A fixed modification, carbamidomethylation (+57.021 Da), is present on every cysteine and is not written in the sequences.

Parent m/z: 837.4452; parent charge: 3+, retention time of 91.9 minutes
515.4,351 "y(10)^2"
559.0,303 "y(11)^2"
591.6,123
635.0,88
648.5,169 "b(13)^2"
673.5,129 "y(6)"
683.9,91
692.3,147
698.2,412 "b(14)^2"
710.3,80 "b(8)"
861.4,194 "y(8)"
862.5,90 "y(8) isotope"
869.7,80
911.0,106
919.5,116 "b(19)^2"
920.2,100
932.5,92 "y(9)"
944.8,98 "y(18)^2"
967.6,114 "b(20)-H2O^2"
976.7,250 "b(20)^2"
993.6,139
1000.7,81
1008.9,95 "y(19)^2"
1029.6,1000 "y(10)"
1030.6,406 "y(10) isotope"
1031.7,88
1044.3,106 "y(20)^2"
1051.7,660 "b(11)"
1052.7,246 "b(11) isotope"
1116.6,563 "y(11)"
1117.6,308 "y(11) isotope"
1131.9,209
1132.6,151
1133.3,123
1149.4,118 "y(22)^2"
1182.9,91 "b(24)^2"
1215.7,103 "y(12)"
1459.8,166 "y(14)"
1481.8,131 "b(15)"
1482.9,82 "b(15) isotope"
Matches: {"AAAPIAQSNKVPFVSPASTNPDVTK": "99%"}
Mods: none
Formula: C111H180N30O36
Intensity explained: 81%
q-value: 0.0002
Protein: Ethanolamine utilization protein EutJ (B9G79_02545, A0A1Z3N4X3)
Position in protein: 107-131
Organism: Bdellovibrio bacteriovorus
Measured neutral mass: 2509.314 Da
Order not shown by the fragments: P4-I5, N9-V11, P12-F13, S18-T19, P21-T24

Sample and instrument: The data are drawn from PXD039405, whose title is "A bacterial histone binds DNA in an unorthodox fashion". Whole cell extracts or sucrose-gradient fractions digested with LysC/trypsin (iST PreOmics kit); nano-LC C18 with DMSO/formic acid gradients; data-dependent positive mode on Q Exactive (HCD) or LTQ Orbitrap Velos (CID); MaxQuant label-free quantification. The sample: organism: Bdellovibrio bacteriovorus; material: cells; extract: sucrose gradient top fraction (soluble cytosolic proteins); method: LTQ Orbitrap Velos, CID, 120 min stepped gradient. Digest: trypsin. For these spectra the fragmentation method was CID. The fragment scans are low resolution (about ±0.5 m/z).